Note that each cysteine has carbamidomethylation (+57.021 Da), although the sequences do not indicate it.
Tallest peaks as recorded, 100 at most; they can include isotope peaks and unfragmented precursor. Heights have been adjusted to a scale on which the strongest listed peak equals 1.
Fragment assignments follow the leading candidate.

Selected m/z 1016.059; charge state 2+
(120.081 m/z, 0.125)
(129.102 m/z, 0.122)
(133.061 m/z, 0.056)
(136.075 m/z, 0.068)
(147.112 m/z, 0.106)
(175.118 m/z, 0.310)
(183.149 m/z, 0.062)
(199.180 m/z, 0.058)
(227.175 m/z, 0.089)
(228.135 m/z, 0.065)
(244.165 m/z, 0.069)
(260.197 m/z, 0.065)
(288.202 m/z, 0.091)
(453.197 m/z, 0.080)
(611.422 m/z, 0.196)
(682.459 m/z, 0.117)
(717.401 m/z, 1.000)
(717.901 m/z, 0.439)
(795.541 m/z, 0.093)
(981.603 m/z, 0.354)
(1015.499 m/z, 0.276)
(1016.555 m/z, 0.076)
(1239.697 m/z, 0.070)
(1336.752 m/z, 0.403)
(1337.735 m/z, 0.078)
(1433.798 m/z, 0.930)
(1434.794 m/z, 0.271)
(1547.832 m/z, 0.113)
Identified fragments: 175.118 -> y1 | 288.202 -> y2 | 611.422 -> y5 | 682.459 -> y6 | 795.541 -> y7 | 981.603 -> y9 | 1239.697 -> y11 | 1336.752 -> y12 | 1433.798 -> y13 | 717.401 -> y13²⁺ | 1547.832 -> y14 | 227.175 -> b2 | 199.180 -> a2 | 453.197 -> int. PPEE | 717.901 -> y13²⁺ iso1 | 1434.794 -> y13 iso1
First choice: LLEQNPPEEGEIAPILLR
Match confidence: firm
Molecular formula: C91H151N23O29 | Monoisotopic mass: 2030.1048 Da | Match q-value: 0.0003 | Residues the ladder does not order: E3-Q4, G10-E11, P14-L16

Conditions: The protease used was trypsin. Instrument used: Q Exactive HF.